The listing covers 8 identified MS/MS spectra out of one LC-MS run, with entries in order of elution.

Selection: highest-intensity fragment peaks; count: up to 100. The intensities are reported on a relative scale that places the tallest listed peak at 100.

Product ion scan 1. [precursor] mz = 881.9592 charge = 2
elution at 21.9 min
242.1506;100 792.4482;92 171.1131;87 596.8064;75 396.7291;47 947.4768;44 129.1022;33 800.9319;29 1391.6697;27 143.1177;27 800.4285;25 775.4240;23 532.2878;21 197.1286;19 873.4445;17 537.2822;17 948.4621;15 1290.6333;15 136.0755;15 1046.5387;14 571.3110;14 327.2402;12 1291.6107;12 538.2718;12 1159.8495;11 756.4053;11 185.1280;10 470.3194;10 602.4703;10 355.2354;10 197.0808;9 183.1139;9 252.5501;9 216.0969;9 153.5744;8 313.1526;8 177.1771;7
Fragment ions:
- y4, 537.2822
- y6 +VR, 792.4482
- y9++ +VGD, 532.2878
- y10++ +E, 596.8064
- b2 +VA, 171.1131
- b3 +A, 242.1506
- b4 +L, 355.2354
- b6 +TD, 571.3110
- y6-NH3, 775.4240
- y8-NH3, 947.4768
- y9-NH3, 1046.5387
- y12-NH3, 1391.6697
- a2, 143.1177
- a4, 327.2402
- precursor-NH3++, 873.4445
- int(AL), 185.1280
- imm Y, 136.0755
Likeliest peptide: VAALTDEVGDVRQRAY
P(correct): 0.90

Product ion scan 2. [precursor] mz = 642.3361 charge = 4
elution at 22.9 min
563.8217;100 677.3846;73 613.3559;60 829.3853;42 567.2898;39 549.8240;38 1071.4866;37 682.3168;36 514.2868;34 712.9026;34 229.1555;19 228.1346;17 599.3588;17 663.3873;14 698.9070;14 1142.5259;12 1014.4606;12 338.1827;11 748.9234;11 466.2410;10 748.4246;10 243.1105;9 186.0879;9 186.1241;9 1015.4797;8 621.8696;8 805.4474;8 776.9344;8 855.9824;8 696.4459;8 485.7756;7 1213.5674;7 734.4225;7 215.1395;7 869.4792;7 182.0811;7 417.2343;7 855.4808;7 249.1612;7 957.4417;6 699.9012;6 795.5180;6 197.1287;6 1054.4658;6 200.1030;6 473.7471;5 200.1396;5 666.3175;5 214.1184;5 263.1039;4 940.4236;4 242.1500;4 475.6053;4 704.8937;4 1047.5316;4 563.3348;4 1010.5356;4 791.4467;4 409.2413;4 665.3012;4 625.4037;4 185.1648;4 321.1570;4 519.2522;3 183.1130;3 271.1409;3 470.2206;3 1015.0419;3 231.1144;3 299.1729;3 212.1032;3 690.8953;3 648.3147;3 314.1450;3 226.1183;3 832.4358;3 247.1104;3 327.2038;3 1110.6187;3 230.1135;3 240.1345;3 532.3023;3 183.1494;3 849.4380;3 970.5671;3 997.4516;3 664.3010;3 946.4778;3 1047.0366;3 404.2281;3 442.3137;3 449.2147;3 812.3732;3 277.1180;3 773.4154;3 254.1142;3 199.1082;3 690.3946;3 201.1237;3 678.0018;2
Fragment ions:
- y1 +Y, 182.0811
- y2 +R, 338.1827
- y3 +Q, 466.2410
- y4 +T, 567.2898
- y5 +D, 682.3168
- y6 +F, 829.3853
- y7 +Q, 957.4417
- y8 +G, 1014.4606
- y9 +G, 1071.4866
- y10 +A, 1142.5259
- y11 +A, 1213.5674
- b8++, 485.7756
- b9++ +G, 514.2868
- b10++ +V, 563.8217
- b11++ +V, 613.3559
- b11+++, 409.2413
- b12++ +Q, 677.3846
- b13++ +A, 712.9026
- b13+++, 475.6053
- b14++ +A, 748.4246
- b15++ +G, 776.9344
- b16++ +G, 805.4474
- b17++ +Q, 869.4792
- y2-NH3, 321.1570
- y3-NH3, 449.2147
- y5-H2O, 664.3010
- y7-NH3, 940.4236
- y7-H2O++, 470.2206
- y9-NH3, 1054.4658
- b9-NH3, 1010.5356
- int(VT-H2O), 183.1130
- int(GQ), 186.0879
- int(QA), 200.1030
- int(QV-CO), 200.1396
- int(VT), 201.1237
- int(TQ-H2O), 212.1032
- int(QV), 228.1346
- int(TQ), 230.1135
- int(GGQ), 243.1105
- int(FD), 263.1039
- int(QAA), 271.1409
- int(VQA), 299.1729
- int(AGGQ), 314.1450
- int(QVV), 327.2038
- b14++ isotope, 748.9234
Likeliest peptide: RTRQVVTEGVVQAAGGQFDTQRY
P(correct): 0.99

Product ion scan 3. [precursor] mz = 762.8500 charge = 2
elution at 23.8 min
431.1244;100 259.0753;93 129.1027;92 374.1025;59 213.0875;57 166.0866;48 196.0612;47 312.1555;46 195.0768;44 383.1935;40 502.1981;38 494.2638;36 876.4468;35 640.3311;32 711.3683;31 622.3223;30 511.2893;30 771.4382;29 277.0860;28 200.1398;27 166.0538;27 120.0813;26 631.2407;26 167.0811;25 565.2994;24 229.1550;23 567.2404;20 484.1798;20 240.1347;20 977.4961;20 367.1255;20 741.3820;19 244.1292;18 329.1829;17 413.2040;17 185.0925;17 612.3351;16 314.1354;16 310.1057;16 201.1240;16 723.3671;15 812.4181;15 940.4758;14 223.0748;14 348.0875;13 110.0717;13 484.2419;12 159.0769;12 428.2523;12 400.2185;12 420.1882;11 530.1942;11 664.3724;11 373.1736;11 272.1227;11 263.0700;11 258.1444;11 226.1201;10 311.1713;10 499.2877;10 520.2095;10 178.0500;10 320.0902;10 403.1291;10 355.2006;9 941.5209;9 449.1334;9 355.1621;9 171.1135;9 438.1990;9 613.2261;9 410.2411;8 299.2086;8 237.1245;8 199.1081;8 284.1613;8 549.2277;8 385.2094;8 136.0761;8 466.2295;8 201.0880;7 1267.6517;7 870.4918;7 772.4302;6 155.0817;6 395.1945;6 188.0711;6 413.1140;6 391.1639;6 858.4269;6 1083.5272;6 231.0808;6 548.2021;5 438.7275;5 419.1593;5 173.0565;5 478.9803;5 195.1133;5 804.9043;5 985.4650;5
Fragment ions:
- y1 +F, 166.0866
- y2 +A, 237.1245
- y4 +KE, 494.2638
- y5 +A, 565.2994
- y6 +V, 664.3724
- y8 +PD, 876.4468
- y8++, 438.7275
- y9 +T, 977.4961
- b2 +EM[+15.9949], 277.0860
- b4 +DG, 449.1334
- b5 +V, 548.2021
- b2-CH4SO, 213.0875
- b2-H2O, 259.0753
- b3-H2O, 374.1025
- b4-H2O, 431.1244
- b5-H2O, 530.1942
- b6-H2O, 631.2407
- a5, 520.2095
- int(GVT-H2O), 240.1347
- int(GVT), 258.1444
- int(DGV), 272.1227
- int(VAK), 299.2086
- int(AKE-H2O), 311.1713
- int(PDV), 312.1555
- int(TPD), 314.1354
- int(M[+15.9949]DG), 320.0902
- int(AKE), 329.1829
- int(GVTP), 355.2006
- int(DGVT), 373.1736
- int(PDVA), 383.1935
- int(AKEA), 400.2185
- int(VTPD), 413.2040
- int(M[+15.9949]DGV), 419.1593
- int(VAKE), 428.2523
- int(PDVAK), 511.2893
- int(PDVAKE), 640.3311
- imm F, 120.0813
Likeliest peptide: EM[+15.9949]DGVTPDVAKEAF
P(correct): 0.99

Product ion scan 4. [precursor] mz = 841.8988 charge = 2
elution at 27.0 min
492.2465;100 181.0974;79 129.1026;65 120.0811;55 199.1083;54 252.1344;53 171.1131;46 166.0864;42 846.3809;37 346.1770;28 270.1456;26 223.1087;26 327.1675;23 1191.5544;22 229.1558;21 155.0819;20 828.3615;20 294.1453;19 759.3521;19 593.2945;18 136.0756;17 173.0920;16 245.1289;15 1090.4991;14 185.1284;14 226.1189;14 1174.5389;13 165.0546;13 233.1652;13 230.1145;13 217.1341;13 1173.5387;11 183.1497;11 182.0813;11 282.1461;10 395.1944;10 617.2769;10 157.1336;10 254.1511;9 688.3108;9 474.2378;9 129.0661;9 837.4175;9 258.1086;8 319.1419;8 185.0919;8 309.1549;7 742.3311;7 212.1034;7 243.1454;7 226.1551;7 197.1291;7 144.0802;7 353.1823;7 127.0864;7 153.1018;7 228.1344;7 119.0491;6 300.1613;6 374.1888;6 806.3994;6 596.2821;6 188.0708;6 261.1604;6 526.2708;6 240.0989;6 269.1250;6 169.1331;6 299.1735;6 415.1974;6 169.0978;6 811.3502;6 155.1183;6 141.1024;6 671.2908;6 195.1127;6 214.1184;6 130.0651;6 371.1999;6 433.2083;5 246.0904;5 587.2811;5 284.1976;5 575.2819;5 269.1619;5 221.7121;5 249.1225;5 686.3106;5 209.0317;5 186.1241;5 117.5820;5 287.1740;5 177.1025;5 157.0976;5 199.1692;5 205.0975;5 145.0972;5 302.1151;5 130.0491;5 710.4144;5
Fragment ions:
- y1 +F, 166.0864
- y2 +G, 223.1087
- y3 +A, 294.1453
- y4 +T, 395.1944
- y5 +P, 492.2465
- y6 +T, 593.2945
- y8 +PF, 837.4175
- b2 +KN, 243.1454
- b3 +M, 374.1888
- b5 +QD, 617.2769
- b6 +A, 688.3108
- b7 +A, 759.3521
- b8 +S, 846.3809
- b10 +PF, 1090.4991
- b11 +T, 1191.5544
- b11++, 596.2821
- y2-H2O, 205.0975
- y5-H2O, 474.2378
- y6-H2O, 575.2819
- b2-NH3, 226.1189
- b6-NH3, 671.2908
- b7-NH3, 742.3311
- b8-H2O, 828.3615
- b11-H2O, 1173.5387
- b11-NH3, 1174.5389
- b11-H2O++, 587.2811
- int(AAS-H2O), 212.1034
- int(AAS), 230.1145
- int(PTA-H2O), 252.1344
- int(DAA), 258.1086
- int(PTA), 270.1456
- int(AASP), 327.1675
- int(PFT), 346.1770
- int(SPFT), 433.2083
- imm F, 120.0811
Likeliest peptide: KNMQDAASPFTPTAGF
P(correct): 0.99

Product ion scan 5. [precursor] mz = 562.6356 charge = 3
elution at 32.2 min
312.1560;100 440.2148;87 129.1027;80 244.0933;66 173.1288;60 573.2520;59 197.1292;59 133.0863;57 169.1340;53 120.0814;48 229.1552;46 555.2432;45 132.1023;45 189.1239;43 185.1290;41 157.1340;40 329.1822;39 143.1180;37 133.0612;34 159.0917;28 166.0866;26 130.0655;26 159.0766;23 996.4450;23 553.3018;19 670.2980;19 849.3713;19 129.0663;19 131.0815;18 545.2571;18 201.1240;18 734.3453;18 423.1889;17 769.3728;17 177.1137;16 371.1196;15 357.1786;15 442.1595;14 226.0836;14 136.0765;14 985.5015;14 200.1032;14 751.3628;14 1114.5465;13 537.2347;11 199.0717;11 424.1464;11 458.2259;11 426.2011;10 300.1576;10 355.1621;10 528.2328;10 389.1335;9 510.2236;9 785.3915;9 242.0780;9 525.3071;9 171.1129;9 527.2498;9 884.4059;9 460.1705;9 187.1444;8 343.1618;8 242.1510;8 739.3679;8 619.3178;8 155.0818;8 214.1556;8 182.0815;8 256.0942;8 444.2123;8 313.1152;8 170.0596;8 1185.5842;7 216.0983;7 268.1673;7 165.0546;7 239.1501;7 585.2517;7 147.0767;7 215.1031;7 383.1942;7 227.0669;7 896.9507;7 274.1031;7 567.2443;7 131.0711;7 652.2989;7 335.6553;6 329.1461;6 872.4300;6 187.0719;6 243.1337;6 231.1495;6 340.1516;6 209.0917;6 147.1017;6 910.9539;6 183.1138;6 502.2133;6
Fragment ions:
- y1 +L, 132.1023
- y2 +G, 189.1239
- b2 +SA, 159.0766
- b8, 785.3915
- b9 +S, 872.4300
- b10 +L, 985.5015
- b11 +E, 1114.5465
- b12 +A, 1185.5842
- y2-H2O, 171.1129
- y3-H2O, 242.1510
- a2, 131.0815
Likeliest peptide: SAAEQRAASLEAQLAGL
P(correct): 0.90

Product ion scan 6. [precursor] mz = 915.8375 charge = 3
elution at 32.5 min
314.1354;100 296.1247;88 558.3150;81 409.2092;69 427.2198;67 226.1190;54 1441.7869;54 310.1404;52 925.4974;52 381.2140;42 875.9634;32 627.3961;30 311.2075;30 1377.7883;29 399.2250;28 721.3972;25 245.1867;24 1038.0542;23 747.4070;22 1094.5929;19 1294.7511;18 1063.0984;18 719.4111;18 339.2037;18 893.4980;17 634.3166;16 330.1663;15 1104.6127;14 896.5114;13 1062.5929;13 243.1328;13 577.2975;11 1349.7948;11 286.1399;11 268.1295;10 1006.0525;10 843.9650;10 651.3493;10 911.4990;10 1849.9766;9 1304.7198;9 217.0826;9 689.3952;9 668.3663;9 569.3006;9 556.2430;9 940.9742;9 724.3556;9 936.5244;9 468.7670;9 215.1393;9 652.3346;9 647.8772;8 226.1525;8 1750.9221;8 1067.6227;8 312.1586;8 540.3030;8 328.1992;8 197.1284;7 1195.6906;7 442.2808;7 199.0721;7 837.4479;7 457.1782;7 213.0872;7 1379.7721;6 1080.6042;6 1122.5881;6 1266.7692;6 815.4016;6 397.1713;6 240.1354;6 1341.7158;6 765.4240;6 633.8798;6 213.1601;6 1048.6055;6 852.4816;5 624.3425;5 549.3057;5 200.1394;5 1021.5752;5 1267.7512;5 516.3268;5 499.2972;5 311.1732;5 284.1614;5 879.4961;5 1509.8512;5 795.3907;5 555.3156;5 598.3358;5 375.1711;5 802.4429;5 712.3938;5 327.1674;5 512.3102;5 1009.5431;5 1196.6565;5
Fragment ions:
- y2 +LL, 245.1867
- y5 +PSE, 558.3150
- y9, 896.5114
- y13, 1304.7198
- b4, 442.2808
- b5 +G, 499.2972
- b6 +K, 627.3961
- b10, 1067.6227
- b11 +Q, 1195.6906
- b12 +V, 1294.7511
- b12++, 647.8772
- b13 +M[+15.9949], 1441.7869
- b13++, 721.3972
- b16 +PPD, 1750.9221
- b16++, 875.9634
- b17 +V, 1849.9766
- b17++, 925.4974
- b19++ +PA, 1009.5431
- b20++ +G, 1038.0542
- b21++ +L, 1094.5929
- y5-H2O, 540.3030
- b13-CH4SO, 1377.7883
- b13-H2O++, 712.3938
- int(PAG), 226.1190
- int(PSE-H2O), 296.1247
- int(PPD), 310.1404
- int(PDV), 312.1586
- int(PSE), 314.1354
- int(SEL), 330.1663
- int(PAGL), 339.2037
- int(QVM[+15.9949]), 375.1711
- int(PPDV), 409.2092
- int(LPSE), 427.2198
- int(M[+15.9949]PPD), 457.1782
- int(PPDVPA), 577.2975
- int(PLTEQV), 668.3663
Likeliest peptide: AITRGKPLTEQVM[+15.9949]PPDVPAGLPSELL
P(correct): 0.99

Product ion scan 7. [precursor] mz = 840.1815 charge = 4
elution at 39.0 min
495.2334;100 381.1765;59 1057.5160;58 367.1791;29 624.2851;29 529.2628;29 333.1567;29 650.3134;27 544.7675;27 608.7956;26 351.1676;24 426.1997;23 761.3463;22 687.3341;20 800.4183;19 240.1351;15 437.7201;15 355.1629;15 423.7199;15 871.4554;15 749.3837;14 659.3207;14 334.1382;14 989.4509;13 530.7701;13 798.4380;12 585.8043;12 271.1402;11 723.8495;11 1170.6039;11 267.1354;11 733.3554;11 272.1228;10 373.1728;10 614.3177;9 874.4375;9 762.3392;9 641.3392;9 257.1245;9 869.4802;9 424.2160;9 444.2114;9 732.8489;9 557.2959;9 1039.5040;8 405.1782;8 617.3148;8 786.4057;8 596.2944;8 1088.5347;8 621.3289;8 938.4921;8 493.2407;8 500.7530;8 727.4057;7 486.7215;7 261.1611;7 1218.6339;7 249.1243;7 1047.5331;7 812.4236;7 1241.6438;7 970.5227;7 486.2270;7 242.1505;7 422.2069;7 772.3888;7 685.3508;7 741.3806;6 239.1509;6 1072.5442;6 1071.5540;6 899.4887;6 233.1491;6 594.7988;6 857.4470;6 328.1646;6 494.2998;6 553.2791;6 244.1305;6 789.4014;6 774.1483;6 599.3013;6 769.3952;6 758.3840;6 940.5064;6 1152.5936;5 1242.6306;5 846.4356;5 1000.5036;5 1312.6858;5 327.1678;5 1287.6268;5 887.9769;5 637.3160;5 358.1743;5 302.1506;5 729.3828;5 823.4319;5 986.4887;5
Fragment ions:
- y2 +TF, 267.1354
- y4 +KV, 494.2998
- y7 +NSQ, 823.4319
- y18++, 1071.5540
- y21++ +DVQ, 1242.6306
- b5, 624.2851
- b6 +H, 761.3463
- b6++, 381.1765
- b7 +I, 874.4375
- b7++, 437.7201
- b8 +D, 989.4509
- b9 +V, 1088.5347
- b9++, 544.7675
- b10++ +Q, 608.7956
- b11++ +T, 659.3207
- b12++ +F, 732.8489
- b13++ +I, 789.4014
- y2-H2O, 249.1243
- y16-H2O++, 938.4921
- b8-H2O++, 486.2270
- b8-NH3++, 486.7215
- b11-H2O++, 650.3134
- b12-H2O++, 723.8495
- a5, 596.2944
- a6, 733.3554
- a7, 846.4356
- int(DVQT), 444.2114
Likeliest peptide: NRSHEHIDVQTFITDLERELTNSQKVTF
P(correct): 0.90

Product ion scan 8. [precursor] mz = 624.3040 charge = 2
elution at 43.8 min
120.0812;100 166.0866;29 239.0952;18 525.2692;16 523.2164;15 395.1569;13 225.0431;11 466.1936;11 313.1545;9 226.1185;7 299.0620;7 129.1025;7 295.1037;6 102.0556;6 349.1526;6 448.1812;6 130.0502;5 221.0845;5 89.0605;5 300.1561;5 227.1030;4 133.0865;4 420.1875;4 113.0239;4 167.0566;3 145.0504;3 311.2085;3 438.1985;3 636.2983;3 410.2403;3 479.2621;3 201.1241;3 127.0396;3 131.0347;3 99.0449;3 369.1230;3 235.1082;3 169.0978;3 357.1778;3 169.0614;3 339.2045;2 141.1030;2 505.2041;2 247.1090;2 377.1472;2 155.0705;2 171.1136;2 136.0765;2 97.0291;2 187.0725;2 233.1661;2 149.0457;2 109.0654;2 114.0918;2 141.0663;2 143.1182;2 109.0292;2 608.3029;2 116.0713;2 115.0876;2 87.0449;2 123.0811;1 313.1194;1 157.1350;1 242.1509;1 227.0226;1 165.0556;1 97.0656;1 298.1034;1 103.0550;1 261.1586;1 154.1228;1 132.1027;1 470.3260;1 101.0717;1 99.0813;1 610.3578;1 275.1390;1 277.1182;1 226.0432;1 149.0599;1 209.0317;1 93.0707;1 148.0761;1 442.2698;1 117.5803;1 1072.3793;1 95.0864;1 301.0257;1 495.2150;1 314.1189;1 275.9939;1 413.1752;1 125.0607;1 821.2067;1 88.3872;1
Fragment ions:
- y1 +F, 166.0866
- y2 +F, 313.1545
- b2 +[-17.0265]-QG, 169.0614
- b3 +E, 298.1034
- b4 +P, 395.1569
- b5 +A, 466.1936
- b6 +G, 523.2164
- b7 +L, 636.2983
- y1-H2O, 148.0761
- b4-H2O, 377.1472
- b5-H2O, 448.1812
- b6-H2O, 505.2041
- a2, 141.0663
- a5, 438.1985
- a7, 608.3029
- int(PA-CO), 141.1030
- int(GL-CO), 143.1182
- int(PA), 169.0978
- int(GL), 171.1136
- int(GE), 187.0725
- int(PAG), 226.1185
- int(EP), 227.1030
- int(IF-CO), 233.1661
- int(AGL), 242.1509
- int(IF), 261.1586
- int(LAD), 300.1561
- int(PAGL), 339.2045
- int(GLAD), 357.1778
- int(PAGLA), 410.2403
- int(PAGLAD), 525.2692
- imm Q, 101.0717
- imm E, 102.0556
- imm F, 120.0812
Likeliest peptide: [-17.0265]-QGEPAGLADIFF
P(correct): 0.99

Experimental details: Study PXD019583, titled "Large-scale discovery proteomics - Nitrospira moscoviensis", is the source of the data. This one is from Nitrospira moscoviensis. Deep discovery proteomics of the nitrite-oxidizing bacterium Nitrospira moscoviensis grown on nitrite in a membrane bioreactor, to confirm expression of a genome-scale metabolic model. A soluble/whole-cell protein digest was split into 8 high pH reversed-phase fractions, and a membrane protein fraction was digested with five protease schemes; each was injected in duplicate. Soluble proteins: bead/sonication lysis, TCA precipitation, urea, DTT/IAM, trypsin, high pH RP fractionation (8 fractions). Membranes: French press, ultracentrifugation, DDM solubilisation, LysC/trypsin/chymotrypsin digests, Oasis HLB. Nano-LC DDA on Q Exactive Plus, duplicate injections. Digested with chymotrypsin.